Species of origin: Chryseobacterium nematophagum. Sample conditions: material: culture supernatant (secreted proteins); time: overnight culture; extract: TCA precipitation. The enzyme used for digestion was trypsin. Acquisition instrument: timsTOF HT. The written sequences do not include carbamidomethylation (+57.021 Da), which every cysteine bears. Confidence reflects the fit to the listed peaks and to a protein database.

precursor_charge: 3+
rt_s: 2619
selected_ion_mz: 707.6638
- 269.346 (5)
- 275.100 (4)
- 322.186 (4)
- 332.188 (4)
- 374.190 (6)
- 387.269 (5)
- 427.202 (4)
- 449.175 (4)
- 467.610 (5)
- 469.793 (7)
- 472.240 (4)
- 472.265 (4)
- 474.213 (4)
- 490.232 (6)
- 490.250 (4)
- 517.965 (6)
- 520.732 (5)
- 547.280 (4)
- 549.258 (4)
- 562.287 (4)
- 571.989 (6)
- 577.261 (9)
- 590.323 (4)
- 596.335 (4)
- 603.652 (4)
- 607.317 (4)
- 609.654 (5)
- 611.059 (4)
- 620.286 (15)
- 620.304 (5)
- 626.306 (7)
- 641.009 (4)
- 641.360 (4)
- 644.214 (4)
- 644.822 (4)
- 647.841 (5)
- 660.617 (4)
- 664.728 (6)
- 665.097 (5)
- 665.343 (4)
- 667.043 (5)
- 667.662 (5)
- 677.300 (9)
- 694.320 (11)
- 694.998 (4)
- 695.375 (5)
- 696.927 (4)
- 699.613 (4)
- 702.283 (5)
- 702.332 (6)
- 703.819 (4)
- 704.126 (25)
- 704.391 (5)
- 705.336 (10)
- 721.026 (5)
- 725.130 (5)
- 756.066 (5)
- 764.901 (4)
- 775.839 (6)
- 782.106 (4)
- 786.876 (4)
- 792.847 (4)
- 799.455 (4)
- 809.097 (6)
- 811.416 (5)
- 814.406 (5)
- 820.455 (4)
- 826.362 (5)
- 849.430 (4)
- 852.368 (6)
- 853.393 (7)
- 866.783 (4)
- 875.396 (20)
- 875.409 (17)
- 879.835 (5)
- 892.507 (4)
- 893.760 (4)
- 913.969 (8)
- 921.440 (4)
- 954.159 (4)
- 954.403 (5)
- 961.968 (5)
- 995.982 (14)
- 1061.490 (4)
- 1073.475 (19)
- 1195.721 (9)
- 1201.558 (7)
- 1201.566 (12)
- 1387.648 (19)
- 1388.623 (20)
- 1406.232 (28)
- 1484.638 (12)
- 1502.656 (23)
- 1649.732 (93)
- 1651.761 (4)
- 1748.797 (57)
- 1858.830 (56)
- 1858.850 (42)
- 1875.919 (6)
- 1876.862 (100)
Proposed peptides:
1) MIQVFDGEKGYFDQMGQK - near certain, 99%
Modified residues: none | Theoretical neutral mass: 2119.9707 Da | Mass error: -0.5 ppm | Share of listed intensity explained: 42% | Backbone bonds with an ion: 9 of 17 | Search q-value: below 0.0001 | Neutral mass: 2119.970 Da | Stretches of unproven order: M1-I2, G7-E8, G10-Y11, F12-M15, G16-K18
Assignments: 332.188 [y3] | 853.393 [y7] | 427.202 [y7^2] | 1073.475 [y9] | 1201.566 [y10] | 1387.648 [y12] | 694.320 [y12^2] | 1502.656 [y13] | 1649.732 [y14] | 1748.797 [y15] | 1876.862 [y16] | 472.265 [b4] | 1484.638 [y13-H2O] | 1858.850 [y16-H2O] | 490.232 [internal-QVFD]